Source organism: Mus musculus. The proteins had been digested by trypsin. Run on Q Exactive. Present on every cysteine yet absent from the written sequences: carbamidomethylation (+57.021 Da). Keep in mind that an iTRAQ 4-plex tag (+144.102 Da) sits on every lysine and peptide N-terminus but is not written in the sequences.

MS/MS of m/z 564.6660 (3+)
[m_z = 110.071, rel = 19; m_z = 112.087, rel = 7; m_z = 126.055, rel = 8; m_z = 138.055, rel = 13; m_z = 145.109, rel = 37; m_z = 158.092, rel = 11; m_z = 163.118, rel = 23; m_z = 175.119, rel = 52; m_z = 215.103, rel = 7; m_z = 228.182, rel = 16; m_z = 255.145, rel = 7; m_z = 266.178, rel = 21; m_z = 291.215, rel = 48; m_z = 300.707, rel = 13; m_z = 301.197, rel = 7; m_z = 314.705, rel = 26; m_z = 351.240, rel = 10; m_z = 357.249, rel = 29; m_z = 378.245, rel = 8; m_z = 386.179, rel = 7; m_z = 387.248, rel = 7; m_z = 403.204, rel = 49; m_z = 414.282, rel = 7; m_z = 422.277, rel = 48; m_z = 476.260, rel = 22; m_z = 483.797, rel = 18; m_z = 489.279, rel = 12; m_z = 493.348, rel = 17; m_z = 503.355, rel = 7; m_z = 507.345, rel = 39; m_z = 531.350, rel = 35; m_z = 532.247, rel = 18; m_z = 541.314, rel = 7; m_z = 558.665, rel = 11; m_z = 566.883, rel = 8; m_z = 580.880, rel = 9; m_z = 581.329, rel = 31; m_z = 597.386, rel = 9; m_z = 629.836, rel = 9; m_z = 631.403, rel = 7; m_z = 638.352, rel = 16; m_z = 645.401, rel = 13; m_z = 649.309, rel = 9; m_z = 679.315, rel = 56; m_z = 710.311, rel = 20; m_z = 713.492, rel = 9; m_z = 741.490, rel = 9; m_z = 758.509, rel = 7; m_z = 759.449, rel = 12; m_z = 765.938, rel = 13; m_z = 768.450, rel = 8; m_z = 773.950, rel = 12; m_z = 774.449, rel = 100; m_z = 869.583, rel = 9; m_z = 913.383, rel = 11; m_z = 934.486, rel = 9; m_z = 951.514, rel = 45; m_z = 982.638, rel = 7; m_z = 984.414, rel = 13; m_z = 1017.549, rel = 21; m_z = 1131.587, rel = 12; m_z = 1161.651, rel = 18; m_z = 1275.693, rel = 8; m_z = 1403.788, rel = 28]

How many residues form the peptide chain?
Residue count: 11.

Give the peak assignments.
679.315 -> y(6), 175.119 -> y(1), 403.204 -> y(4), 951.514 -> y(7), 507.345 -> b(5)++, 145.109 -> tag ion, 531.350 -> b(2), 581.329 -> y(9)++, 314.705 -> b(3)++, 476.260 -> y(7)++, 266.178 -> b(2)++, 1161.651 -> y(9), 532.247 -> y(5), 638.352 -> y(10)++, 645.401 -> b(7)++, 759.449 -> b(10)++, 558.665 -> p-H2O+++, 158.092 -> y(1)-NH3, 741.490 -> b(4), 934.486 -> y(7)-NH3, 629.836 -> y(10)-NH3++, 580.880 -> b(6)++, 713.492 -> a(4), 597.386 -> int(NPIK), 1275.693 -> y(10), 112.087 -> imm. R-NH3, 386.179 -> y(4)-NH3, 503.355 -> a(2)

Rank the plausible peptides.
KNPIKFEGGNR
Reliability: 0.99